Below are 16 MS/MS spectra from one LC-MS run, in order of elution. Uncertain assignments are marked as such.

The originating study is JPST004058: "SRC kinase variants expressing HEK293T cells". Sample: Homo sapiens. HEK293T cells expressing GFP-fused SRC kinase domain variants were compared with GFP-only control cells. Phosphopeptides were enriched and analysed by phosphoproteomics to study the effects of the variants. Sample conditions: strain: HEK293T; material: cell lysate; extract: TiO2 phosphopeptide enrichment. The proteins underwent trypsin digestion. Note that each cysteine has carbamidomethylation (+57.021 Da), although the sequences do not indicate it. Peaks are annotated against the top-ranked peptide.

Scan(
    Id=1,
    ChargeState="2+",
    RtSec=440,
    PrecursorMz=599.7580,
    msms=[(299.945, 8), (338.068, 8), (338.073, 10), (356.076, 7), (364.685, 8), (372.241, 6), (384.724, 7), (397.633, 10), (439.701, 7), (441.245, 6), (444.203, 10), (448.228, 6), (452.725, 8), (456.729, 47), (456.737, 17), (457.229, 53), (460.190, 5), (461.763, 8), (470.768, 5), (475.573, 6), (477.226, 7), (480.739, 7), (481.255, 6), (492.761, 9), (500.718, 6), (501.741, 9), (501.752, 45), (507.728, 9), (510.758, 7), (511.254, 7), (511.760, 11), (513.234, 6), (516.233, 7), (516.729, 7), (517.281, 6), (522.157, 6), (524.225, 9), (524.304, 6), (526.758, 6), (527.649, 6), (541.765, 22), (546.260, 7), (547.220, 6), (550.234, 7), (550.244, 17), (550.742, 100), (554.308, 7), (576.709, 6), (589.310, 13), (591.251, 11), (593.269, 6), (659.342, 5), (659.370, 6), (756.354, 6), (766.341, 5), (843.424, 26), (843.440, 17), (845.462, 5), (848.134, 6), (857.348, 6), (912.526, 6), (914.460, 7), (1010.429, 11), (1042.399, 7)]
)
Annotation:
y5	517.281
y7 +AA	659.342
y9 +PS	843.424
y10 +S(+79.97)	1010.429
y8-H2O 2+	364.685
y10-H3PO4 2+	456.729
b3-H2O	338.073
b5-H2O	522.157
b6-H3PO4	513.234
parent-NH3 2+	591.251
y10-H3PO4 2+ 13C	457.229
Rank 1: STS(+79.97)PSAAGGQQK
Probability: 85%
Taxon: Homo sapiens

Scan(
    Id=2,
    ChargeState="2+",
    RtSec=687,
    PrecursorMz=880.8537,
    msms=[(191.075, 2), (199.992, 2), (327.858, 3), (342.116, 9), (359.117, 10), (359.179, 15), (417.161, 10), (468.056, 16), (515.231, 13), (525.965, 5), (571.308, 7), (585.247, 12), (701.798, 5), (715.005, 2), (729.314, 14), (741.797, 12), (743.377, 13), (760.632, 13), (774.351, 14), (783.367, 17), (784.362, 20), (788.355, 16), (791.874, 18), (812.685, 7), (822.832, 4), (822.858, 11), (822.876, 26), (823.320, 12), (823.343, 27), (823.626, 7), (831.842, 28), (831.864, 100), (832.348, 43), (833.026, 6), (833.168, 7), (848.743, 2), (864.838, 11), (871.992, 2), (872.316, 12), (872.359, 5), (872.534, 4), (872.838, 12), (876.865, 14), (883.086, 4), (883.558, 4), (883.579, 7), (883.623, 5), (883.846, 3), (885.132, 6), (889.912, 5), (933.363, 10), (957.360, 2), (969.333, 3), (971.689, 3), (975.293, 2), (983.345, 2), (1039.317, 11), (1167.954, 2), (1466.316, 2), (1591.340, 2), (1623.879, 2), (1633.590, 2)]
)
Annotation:
y2 +S(+79.97)R	342.116
y4 +RS	585.247
y11 2+	701.798
y13 2+ +QD	823.343
b3 +DQD	359.117
y13-H3PO4 2+	774.351
parent-H3PO4 2+	831.864
Rank 1: DQDLASCDRDRSS(+79.97)R
Probability: 55%
Other contenders: DQDLASCDRDRS(+79.97)SR (30%)
The site of the modification is ambiguous.
Taxon: Homo sapiens

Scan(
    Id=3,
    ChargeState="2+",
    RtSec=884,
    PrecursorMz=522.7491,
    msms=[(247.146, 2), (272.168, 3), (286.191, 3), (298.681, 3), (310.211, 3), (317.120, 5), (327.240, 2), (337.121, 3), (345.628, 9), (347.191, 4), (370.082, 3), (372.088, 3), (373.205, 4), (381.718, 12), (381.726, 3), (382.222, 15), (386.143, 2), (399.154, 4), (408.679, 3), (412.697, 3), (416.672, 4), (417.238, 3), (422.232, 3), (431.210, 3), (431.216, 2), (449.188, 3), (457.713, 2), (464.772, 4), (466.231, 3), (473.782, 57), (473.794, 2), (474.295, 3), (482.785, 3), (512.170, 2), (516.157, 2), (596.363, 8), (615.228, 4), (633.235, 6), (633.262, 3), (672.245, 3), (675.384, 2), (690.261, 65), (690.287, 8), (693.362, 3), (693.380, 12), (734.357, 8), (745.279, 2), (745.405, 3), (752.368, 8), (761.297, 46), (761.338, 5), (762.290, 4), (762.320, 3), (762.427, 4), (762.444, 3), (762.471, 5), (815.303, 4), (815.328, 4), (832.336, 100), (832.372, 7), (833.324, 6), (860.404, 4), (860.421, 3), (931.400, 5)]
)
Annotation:
y4	633.235
y4 2+	317.120
y5 +G	690.261
y5 2+	345.628
y6 +A	761.297
y7 +A	832.336
y7 2+	416.672
y8 +V	931.400
y4-H2O	615.228
y5-H2O	672.245
y5-NH3 2+	337.121
y7-NH3	815.303
Rank 1: LVAAGSY(+79.97)QR
Probability: 99%
Taxon: Homo sapiens

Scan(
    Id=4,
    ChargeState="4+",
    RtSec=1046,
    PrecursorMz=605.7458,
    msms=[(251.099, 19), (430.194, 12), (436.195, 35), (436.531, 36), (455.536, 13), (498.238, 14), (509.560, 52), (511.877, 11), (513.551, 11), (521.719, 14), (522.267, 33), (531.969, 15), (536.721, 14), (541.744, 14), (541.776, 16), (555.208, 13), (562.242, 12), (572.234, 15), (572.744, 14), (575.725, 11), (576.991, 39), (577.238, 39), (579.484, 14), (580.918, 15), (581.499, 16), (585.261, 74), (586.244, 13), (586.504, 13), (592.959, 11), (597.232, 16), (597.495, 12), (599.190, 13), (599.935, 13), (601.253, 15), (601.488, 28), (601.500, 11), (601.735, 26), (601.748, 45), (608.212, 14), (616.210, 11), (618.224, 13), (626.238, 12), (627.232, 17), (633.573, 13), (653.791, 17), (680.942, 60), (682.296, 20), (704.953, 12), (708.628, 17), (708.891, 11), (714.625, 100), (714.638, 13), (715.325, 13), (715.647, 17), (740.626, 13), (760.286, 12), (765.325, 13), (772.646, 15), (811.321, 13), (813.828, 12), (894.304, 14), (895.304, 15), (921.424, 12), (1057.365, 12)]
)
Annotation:
y4	522.267
y8 2+	498.238
y9 2+ +S	541.744
y10 2+ +S	585.261
y11 2+ +H	653.791
y11 3+	436.195
y12 2+ +G	682.296
y13 3+ +Y	509.560
y15 3+ +RD	599.935
y16 3+ +Y(+79.97)	680.942
y17 3+ +T	714.625
y18 4+ +Y	576.991
b6	894.304
b7 +Y	1057.365
b15 3+	633.573
a2	251.099
parent-NH3 4+	601.488
TY(+79.97)RD internal	616.210
y11 3+ 13C	436.531
y18 4+ 13C	577.238
parent-NH3 4+ 13C	601.735
b6 13C	895.304
Rank 1: DYTY(+79.97)RDYGHSSSRDDYPSR
Probability: 55%
Other contenders: DY(+79.97)TYRDYGHSSSRDDYPSR (40%)
The site of the modification is ambiguous.

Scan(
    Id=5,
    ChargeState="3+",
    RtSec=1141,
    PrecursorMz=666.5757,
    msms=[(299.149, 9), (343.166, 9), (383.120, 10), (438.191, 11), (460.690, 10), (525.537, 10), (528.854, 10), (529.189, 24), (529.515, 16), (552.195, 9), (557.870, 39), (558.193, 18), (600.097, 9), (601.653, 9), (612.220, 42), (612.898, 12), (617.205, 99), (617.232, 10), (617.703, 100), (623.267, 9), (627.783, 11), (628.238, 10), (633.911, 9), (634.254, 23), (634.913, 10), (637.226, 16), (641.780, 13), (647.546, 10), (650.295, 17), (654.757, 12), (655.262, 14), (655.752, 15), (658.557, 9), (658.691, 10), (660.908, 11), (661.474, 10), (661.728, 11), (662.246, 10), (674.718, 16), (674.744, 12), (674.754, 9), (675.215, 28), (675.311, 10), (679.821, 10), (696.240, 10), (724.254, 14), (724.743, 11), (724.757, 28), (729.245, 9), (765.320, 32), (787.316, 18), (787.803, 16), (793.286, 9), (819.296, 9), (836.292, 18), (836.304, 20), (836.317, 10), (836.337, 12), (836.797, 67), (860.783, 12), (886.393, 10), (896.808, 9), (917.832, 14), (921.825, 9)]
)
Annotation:
y8 2+	617.205
y9 2+ +D	674.718
y10 2+ +V	724.254
y11 3+ +H	528.854
y12 2+ +S	836.292
y12 3+	557.870
y13 2+ +Y	917.832
y13 3+	612.220
b5	650.295
b6 +D	765.320
parent-H3PO4 3+	633.911
parent-NH3 3+	660.908
y8 2+ 13C	617.703
Rank 1: YYSHVDY(+79.97)RDY(+79.97)DEGR
Probability: 90%
Taxon: Homo sapiens

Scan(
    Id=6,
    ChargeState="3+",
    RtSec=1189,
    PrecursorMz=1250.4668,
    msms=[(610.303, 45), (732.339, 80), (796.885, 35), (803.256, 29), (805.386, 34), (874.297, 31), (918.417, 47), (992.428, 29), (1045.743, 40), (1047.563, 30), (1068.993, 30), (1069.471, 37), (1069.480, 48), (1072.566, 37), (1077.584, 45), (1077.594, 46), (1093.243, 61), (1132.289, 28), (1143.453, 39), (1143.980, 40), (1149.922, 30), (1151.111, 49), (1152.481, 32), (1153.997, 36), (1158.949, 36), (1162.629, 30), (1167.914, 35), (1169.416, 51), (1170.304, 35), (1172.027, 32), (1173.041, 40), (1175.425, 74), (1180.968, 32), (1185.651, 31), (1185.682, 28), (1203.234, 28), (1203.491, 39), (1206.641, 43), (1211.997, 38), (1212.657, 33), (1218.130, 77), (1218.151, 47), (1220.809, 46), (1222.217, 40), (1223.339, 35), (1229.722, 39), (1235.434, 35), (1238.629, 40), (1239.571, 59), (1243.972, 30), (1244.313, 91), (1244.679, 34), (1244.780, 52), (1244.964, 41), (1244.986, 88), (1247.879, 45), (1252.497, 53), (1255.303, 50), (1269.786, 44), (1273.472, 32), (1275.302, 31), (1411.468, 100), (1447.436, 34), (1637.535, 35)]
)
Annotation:
y12 2+	610.303
y14 2+ +ED	732.339
y17 2+ +DEQ	918.417
y20 2+ +PGF	1068.993
y21 2+ +S(+79.97)	1152.481
y21-H2O 2+	1143.453
y21-NH3 2+	1143.980
y22-H3PO4 2+	1153.997
b7-H3PO4	803.256
b8-H3PO4	874.297
parent-NH3 3+	1244.780
Rank 1: NSCQDS(+79.97)EADEETS(+79.97)PGFDEQEDGSSSQTANKPSR
Probability: 40%
Other contenders: NS(+79.97)CQDSEADEETS(+79.97)PGFDEQEDGSSSQTANKPSR (35%)
The site of the modification is ambiguous.

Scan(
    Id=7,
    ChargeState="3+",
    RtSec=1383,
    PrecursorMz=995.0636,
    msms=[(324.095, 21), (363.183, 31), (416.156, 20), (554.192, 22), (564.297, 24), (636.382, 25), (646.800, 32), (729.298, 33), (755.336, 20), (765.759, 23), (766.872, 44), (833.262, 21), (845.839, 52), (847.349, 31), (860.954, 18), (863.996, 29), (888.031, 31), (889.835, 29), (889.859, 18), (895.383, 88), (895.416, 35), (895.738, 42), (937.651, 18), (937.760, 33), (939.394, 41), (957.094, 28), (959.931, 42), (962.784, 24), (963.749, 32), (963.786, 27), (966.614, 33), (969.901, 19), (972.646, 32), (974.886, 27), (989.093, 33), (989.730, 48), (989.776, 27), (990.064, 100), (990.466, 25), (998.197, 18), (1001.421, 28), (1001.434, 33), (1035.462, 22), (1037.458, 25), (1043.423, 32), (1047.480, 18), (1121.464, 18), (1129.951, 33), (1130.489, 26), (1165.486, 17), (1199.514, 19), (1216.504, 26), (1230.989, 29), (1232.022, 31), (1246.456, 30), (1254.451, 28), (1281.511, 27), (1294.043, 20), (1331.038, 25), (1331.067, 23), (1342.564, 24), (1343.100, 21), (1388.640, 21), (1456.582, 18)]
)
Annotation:
y3 +ESK	363.183
y9	1047.480
y12 2+ +SGT	646.800
y18 2+	974.886
y19 2+ +H	1043.423
y21 2+ +GV	1121.464
b2 +YC	324.095
b4 +TE	554.192
b16 2+	889.835
b23 2+	1254.451
Rank 1: YCTETSGVHGDSPY(+79.97)GSGTMDTHSLESK
Probability: 65%
Other contenders: YCTETSGVHGDS(+79.97)PYGSGTMDTHSLESK (15%)
The site of the modification is ambiguous.

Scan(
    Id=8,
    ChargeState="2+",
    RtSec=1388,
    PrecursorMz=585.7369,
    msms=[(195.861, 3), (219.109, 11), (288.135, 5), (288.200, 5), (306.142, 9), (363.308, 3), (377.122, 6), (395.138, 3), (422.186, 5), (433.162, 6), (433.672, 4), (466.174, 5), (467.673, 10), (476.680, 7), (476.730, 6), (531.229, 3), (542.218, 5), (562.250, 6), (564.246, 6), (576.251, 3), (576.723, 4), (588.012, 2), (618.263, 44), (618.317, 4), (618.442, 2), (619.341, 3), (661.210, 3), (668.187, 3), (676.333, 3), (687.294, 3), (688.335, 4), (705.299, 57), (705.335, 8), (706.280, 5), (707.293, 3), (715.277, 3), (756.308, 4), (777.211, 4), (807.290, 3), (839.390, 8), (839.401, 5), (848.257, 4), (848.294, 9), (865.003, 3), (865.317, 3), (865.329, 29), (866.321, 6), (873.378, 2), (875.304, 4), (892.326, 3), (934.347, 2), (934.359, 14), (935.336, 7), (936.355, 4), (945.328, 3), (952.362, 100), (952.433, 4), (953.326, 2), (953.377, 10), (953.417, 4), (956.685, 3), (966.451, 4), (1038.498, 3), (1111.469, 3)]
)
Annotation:
y2 +IR	288.200
y3 +Y(+79.97)	531.229
y4 +S	618.263
y5 +S	705.299
y6 +C	865.329
y6 2+	433.162
y7 +S	952.362
y7 2+	476.680
b2 +AF	219.109
b3 +S	306.142
b4 +C	466.174
y5-H2O	687.294
y6-NH3	848.294
y7-H2O	934.347
y7-NH3	935.336
y7-H2O 2+	467.673
b3-H2O	288.135
parent-H2O 2+	576.723
FSC internal	395.138
Rank 1: AFSCSSY(+79.97)IR
Probability: 99%

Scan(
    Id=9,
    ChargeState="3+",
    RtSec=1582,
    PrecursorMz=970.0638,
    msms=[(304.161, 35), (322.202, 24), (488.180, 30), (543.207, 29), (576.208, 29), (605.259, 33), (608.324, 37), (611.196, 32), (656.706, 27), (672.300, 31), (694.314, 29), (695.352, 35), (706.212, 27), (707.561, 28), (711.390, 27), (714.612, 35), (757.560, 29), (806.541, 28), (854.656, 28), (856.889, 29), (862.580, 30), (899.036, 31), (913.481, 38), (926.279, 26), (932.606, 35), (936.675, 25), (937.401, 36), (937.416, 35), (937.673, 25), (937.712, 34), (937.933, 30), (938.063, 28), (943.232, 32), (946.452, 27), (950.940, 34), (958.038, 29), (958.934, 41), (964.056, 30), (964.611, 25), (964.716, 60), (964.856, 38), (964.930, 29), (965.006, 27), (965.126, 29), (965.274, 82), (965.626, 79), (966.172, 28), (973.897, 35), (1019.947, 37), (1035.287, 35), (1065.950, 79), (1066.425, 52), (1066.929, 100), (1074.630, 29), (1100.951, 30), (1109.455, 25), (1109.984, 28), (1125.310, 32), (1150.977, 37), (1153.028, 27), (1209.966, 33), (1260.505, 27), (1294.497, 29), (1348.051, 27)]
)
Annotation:
y16 2+	973.897
y18 2+ +PS	1065.950
y19 2+ +S	1109.455
y21 2+ +NS	1209.966
y22 2+ +T	1260.505
y19-NH3 2+	1100.951
parent-H3PO4 3+	937.401
parent-H2O 3+	964.056
Rank 1: VDSSTNSSPSPQQSESLS(+79.97)PAHTS(+79.97)DFR
Probability: 15%
Other contenders: VDSSTNSSPSPQQSES(+79.97)LS(+79.97)PAHTSDFR (15%); VDSSTNSSPSPQQS(+79.97)ESLS(+79.97)PAHTSDFR (5%); VDSSTNSSPSPQQSESLS(+79.97)PAHT(+79.97)SDFR (5%)
The site of the modification is ambiguous.

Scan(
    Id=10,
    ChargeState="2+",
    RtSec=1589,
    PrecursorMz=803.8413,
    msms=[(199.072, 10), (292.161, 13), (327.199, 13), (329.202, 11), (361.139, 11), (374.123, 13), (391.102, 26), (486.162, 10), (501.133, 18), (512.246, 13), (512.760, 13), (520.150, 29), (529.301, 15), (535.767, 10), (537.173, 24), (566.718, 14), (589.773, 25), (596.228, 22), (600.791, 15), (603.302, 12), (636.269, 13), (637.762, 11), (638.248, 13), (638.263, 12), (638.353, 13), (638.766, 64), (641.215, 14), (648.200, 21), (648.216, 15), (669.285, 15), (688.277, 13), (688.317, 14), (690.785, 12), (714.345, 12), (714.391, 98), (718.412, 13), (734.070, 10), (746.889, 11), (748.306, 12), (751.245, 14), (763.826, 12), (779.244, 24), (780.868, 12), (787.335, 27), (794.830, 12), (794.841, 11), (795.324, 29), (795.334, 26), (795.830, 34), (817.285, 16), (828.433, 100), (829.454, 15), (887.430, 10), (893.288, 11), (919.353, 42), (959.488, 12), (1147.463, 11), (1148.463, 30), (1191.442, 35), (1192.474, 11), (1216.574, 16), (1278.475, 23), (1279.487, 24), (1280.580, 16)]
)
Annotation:
y8	714.391
y9 +N	828.433
y10 +M	959.488
y12 +EQ	1216.574
b2 +FY(+79.97)	391.102
b3 +E	520.150
b4 +Q	648.200
b5 +M	779.244
b6 +N	893.288
parent-H2O 2+	794.830
parent-NH3 2+	795.324
parent-NH3 2+ 13C	795.830
Rank 1: FY(+79.97)EQMNGPVAGASR
Probability: 90%
Taxon: Homo sapiens

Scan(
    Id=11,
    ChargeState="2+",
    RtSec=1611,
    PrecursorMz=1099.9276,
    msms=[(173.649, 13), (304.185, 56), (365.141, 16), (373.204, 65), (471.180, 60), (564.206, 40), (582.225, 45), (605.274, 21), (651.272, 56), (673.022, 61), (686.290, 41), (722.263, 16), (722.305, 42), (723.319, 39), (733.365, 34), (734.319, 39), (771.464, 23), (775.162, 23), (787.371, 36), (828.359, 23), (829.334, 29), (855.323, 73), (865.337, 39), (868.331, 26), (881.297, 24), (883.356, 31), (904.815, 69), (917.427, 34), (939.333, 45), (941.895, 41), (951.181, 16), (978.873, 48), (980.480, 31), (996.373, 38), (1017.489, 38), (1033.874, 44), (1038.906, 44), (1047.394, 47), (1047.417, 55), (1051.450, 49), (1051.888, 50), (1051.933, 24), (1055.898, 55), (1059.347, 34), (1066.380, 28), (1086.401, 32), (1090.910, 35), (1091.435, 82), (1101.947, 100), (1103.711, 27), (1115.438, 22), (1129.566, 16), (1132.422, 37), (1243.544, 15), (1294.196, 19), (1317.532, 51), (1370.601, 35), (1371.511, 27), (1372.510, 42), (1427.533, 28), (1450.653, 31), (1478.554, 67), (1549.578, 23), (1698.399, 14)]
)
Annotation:
y3 +LTA	304.185
y4 +S(+79.97)	471.180
y8	829.334
y11 +SAQ	1115.438
y13 +SD	1317.532
b4	365.141
b7 +SQA	651.272
b8 +A	722.305
b15	1427.533
y4-H3PO4	373.204
y11-H3PO4	1017.489
b11-H2O	1066.380
parent-H2O 2+	1090.910
parent-NH3 2+	1091.435
Rank 1: GGSYSQAACSDSAQGSDVS(+79.97)LTA
Probability: 85%
Taxon: Homo sapiens

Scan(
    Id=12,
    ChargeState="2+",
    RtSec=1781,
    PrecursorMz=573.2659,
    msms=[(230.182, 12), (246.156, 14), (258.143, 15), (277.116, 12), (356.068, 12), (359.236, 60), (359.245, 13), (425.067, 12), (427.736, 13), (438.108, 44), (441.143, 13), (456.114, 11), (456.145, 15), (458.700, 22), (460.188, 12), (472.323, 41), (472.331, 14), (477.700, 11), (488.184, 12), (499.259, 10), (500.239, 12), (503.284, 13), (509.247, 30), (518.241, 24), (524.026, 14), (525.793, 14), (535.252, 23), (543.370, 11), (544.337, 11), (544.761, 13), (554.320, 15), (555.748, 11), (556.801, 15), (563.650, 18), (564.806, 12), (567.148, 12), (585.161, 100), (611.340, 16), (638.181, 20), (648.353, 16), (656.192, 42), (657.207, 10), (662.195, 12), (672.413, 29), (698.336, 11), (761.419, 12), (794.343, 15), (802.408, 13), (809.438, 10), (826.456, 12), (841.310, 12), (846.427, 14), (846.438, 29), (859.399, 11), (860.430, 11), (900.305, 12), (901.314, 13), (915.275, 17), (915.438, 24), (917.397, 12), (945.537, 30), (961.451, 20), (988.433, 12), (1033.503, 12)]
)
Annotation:
y2 +AR	246.156
y3 +L	359.236
y4 +L	472.323
y5 +A	543.370
y6 +E	672.413
y7 +Y(+79.97)	915.438
y8-NH3 2+	500.239
b3-H2O	456.114
b4-H2O	585.161
b5-H2O	656.192
Rank 1: ETY(+79.97)EALLAR
Probability: 99%
Taxon: Homo sapiens

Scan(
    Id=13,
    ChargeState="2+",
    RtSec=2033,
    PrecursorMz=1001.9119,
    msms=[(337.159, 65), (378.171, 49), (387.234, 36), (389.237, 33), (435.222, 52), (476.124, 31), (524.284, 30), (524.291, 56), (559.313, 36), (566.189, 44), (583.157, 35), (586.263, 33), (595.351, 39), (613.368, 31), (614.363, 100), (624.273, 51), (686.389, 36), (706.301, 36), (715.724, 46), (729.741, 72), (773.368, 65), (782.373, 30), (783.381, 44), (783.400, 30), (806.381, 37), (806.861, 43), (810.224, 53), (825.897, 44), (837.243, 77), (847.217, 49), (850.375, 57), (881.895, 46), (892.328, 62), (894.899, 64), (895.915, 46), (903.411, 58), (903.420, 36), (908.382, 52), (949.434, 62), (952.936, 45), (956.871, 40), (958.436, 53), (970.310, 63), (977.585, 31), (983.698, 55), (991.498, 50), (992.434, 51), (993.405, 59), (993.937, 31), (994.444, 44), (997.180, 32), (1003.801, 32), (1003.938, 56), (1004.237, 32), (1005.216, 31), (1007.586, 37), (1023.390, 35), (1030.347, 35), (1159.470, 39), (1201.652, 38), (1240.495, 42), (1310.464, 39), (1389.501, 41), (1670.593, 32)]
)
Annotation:
y3 +LEK	389.237
b3 +HAQ	337.159
b6 +DTA	624.273
b12	1240.495
parent-H3PO4 2+	952.936
parent-NH3 2+	993.405
Rank 1: HAQDTAEGDDVTY(+79.97)MLEK
Probability: 65%
Other contenders: HAQDT(+79.97)AEGDDVTYMLEK (15%); HAQDTAEGDDVT(+79.97)YMLEK (10%)
The site of the modification is ambiguous.
Taxon: Homo sapiens

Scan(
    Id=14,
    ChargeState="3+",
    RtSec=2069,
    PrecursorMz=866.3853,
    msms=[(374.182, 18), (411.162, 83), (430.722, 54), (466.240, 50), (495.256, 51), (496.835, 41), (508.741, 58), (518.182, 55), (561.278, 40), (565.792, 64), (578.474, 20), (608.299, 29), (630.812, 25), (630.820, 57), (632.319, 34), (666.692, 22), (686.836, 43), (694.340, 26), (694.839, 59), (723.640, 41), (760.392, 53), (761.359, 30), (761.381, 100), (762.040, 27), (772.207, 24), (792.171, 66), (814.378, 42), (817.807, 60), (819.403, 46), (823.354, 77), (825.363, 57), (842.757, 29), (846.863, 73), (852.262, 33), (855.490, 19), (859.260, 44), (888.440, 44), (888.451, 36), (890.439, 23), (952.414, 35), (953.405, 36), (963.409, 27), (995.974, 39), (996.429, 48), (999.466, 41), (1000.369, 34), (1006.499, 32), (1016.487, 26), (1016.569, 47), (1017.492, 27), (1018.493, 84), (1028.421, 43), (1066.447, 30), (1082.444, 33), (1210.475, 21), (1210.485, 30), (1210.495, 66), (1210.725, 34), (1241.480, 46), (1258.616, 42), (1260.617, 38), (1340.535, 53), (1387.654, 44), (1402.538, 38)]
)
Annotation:
y3 +S(+79.97)PK	411.162
y7	823.354
y8 +E	952.414
y10 +EE	1210.485
b5	561.278
b6 +A	632.319
b8 +QQ	888.440
b9 +Q	1016.487
b9 2+	508.741
b11 +LE	1258.616
b12 +E	1387.654
b12 2+	694.340
y14-NH3 2+	846.863
b9-NH3	999.466
b14-H2O 2+	814.378
b9 13C	1017.492
Rank 1: (-17.03)-QLAHQAQQQLEEEEEDTPVS(+79.97)PK
Probability: 55%
Other contenders: (-17.03)-QLAHQAQQQLEEEEEDT(+79.97)PVSPK (35%)
The site of the modification is ambiguous.
Taxon: Homo sapiens

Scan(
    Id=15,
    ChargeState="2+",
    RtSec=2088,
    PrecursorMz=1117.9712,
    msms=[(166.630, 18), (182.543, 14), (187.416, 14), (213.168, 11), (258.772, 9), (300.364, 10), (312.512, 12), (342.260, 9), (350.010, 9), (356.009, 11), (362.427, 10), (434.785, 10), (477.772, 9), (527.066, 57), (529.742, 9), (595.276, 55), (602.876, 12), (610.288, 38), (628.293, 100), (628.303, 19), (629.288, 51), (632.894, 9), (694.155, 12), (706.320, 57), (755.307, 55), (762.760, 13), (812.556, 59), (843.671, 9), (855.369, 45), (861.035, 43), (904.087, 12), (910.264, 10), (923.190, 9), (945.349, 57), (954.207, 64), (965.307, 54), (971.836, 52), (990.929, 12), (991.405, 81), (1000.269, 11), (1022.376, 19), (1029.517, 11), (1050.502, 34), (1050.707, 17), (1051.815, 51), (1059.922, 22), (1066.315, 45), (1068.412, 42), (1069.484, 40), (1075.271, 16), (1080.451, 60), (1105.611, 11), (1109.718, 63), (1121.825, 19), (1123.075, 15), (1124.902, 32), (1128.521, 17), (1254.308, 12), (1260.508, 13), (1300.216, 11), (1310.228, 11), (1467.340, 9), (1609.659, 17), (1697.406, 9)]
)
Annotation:
y5	595.276
y7 +ME	855.369
y8 +S(+79.97)	1022.376
y17 2+	991.405
b7	628.293
b11	1050.502
y6-H2O	706.320
y19-H2O 2+	1080.451
b7-H2O	610.288
Rank 1: GPVSGTEPEPVYS(+79.97)MEAADYR
Probability: 75%
Other contenders: GPVSGTEPEPVY(+79.97)SMEAADYR (10%)
The site of the modification is ambiguous.
Taxon: Homo sapiens

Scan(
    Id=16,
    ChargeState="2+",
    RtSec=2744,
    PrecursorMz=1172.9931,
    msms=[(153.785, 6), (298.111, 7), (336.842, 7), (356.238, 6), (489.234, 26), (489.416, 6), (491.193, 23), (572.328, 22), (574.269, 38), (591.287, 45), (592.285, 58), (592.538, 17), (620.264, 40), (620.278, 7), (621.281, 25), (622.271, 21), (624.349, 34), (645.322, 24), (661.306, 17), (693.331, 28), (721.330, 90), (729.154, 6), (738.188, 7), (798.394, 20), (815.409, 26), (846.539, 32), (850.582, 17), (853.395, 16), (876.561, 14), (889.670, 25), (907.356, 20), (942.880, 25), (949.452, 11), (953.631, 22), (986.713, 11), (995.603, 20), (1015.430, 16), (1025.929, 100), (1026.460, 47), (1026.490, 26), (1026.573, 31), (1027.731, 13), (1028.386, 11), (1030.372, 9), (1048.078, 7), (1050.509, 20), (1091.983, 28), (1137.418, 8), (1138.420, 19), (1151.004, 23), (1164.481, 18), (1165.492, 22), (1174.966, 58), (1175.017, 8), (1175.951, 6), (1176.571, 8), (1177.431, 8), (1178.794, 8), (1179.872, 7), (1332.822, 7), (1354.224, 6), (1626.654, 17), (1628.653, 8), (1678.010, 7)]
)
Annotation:
y3 +Y(+79.97)TK	491.193
y5 +GL	661.306
y7 +MD	907.356
y9 +DD	1137.418
y17 2+	1025.929
b5	620.278
b6 +T	721.330
a5	592.285
a6	693.331
parent-NH3 2+	1164.481
Rank 1: YMPDLTPQYVDDMDGLY(+79.97)TK
Probability: 90%
Taxon: Homo sapiens